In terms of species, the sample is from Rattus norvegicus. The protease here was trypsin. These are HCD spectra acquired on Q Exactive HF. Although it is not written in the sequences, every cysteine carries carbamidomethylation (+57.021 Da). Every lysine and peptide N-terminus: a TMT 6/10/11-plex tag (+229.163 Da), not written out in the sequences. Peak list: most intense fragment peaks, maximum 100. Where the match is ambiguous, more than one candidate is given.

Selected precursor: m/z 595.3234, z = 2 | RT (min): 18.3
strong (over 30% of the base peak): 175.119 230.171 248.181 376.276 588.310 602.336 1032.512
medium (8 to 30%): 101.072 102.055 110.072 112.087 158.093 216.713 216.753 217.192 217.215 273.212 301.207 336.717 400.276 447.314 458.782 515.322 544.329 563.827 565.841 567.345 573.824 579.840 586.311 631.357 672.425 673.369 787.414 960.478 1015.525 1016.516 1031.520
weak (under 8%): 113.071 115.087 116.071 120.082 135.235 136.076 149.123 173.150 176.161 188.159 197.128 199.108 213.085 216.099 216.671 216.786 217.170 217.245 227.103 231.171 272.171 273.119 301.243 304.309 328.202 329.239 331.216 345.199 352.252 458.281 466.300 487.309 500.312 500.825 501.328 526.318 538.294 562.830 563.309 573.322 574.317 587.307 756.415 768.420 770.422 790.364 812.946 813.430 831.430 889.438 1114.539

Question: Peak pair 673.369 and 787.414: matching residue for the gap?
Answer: Spacing 114.045 -> asparagine (N), residue mass 114.043.

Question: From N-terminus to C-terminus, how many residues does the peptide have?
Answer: A total of 9 residues.

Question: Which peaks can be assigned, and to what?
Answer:
* 175.119 = y1 +R
* 588.310 = y5
* 790.364 = y7 +SD
* 889.438 = y8 +V
* 301.207 = b1 +A
* 400.276 = b2 +V
* 487.309 = b3 +S
* 602.336 = b4 +D
* 673.369 = b5 +A
* 787.414 = b6 +N
* 1015.525 = b8 +LD
* 158.093 = y1-NH3
* 273.119 = y2-NH3
* 273.212 = a1
* 586.311 = prec-H2O++
* 112.087 = Imm-R-NH3
* 230.171 = whole tag

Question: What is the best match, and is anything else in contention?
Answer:
#1 AVSDANLDR (99%)

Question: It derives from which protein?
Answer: Coiled-coil domain containing 28A (Ccdc28a, A0A8I5ZQU5), residues 147 to 155.

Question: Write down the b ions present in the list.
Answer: b1, b2, b3, b4, b5, b6 and b8.

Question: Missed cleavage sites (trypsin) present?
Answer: Missed sites: 0.

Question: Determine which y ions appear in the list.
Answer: y1, y5, y7 and y8.